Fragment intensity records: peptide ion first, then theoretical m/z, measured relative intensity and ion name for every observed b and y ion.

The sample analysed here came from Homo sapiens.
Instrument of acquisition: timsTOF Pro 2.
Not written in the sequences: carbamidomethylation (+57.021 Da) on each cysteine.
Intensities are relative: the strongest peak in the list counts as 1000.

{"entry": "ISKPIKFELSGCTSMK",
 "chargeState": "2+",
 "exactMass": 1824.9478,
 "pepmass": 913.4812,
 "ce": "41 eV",
 "peak_list": [[329.218, 761, "b3"], [466.233, 537, "y4"], [626.264, 343, "y5"], [667.450, 1000, "b6"], [683.285, 911, "y6"], [770.317, 328, "y7"], [1143.677, 328, "b10"], [1159.512, 149, "y10"], [1400.691, 149, "y12"], [1497.744, 403, "y13"]]}

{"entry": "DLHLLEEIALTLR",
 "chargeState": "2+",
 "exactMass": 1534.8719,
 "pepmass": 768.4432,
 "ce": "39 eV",
 "peak_list": [[366.177, 1000, "b3"], [389.251, 170, "y3"], [479.261, 378, "b4"], [573.372, 222, "y5"], [592.345, 156, "b5"], [686.456, 74, "y6"], [815.499, 81, "y7"], [944.541, 385, "y8"], [1057.625, 289, "y9"], [1170.709, 81, "y10"]]}

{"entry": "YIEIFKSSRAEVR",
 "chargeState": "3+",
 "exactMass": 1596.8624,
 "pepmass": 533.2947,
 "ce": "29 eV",
 "peak_list": [[274.187, 100, "y2"], [277.155, 208, "b2"], [359.204, 200, "y6(2+)"], [403.230, 46, "y3"], [406.197, 158, "b3"], [466.767, 181, "y8(2+)"], [474.267, 85, "y4"], [484.758, 362, "b8(2+)"], [540.301, 485, "y9(2+)"], [596.844, 562, "y10(2+)"], [661.365, 1000, "y11(2+)"], [666.350, 150, "b5"], [717.907, 212, "y12(2+)"]]}

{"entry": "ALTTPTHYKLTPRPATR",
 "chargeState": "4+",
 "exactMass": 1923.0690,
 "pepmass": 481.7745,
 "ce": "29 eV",
 "peak_list": [[349.209, 459, "y6(2+)"], [443.227, 173, "b8(2+)"], [444.257, 105, "y4"], [456.275, 331, "y8(2+)"], [507.274, 211, "b9(2+)"], [520.322, 1000, "y9(2+)"], [585.324, 158, "b6"], [601.854, 737, "y10(2+)"], [670.383, 722, "y11(2+)"], [697.410, 165, "y6"], [720.907, 526, "y12(2+)"], [769.434, 384, "y13(2+)"], [798.458, 173, "y7"]]}

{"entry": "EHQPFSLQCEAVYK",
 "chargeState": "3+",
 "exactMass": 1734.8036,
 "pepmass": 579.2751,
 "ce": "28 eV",
 "peak_list": [[267.109, 747, "b2"], [310.176, 133, "y2"], [385.181, 880, "y6(2+)"], [395.167, 1000, "b3"], [409.245, 480, "y3"], [480.282, 453, "y4"], [609.324, 693, "y5"], [628.772, 400, "b10(2+)"], [639.289, 173, "b5"], [726.321, 547, "b6"], [769.355, 653, "y6"], [839.405, 560, "b7"], [897.413, 720, "y7"], [967.463, 147, "b8"], [1010.498, 160, "y8"], [1097.530, 333, "y9"]]}

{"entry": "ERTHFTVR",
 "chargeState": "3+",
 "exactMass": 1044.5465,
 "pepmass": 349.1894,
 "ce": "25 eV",
 "peak_list": [[274.187, 394, "y2"], [286.151, 282, "b2"], [375.235, 1000, "y3"], [436.225, 591, "b7(2+)"], [522.303, 380, "y4"], [524.258, 761, "b4"]]}